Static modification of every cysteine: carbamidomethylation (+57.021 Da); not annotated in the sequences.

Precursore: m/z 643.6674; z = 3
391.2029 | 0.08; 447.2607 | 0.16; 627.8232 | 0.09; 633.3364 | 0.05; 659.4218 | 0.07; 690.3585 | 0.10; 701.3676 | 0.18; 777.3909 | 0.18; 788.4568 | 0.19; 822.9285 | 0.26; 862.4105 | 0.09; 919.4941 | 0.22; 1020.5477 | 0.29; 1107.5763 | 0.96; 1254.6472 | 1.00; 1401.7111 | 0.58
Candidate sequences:
1. NAVGSVFFSTMEDGKIVK: 0.90
Mods: none; Formula: C86H137N21O27S; Monoisotopic mass: 1927.9713 Da; Precursor mass error: +4.7 ppm; Intensity explained: 87%; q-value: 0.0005; From protein: Phytyl ester synthase 1, chloroplastic (PES1, Q9ZVN2); Organism: Arabidopsis thaliana; Observed mass: 1927.980 Da; Residues the ladder does not order: N1-V3, G4-V6, D13-K18
Peak labels: 659.4218 (y6); 788.4568 (y7 +E); 919.4941 (y8 +M); 1020.5477 (y9 +T); 1107.5763 (y10 +S); 1254.6472 (y11 +F); 627.8232 (y11²⁺); 1401.7111 (y12 +F); 701.3676 (y12²⁺); 822.9285 (y15²⁺ +GSV); 391.2029 (internal-GSVF)

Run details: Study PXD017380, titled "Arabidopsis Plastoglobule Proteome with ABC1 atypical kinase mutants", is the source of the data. The sample comes from Arabidopsis thaliana. Recorded for this sample: strain: Col-0; time: 2.5 weeks growth; medium: soil, 16 hour photoperiod. Digestion of the proteins employed trypsin. The experiment used Q Exactive as its mass spectrometer.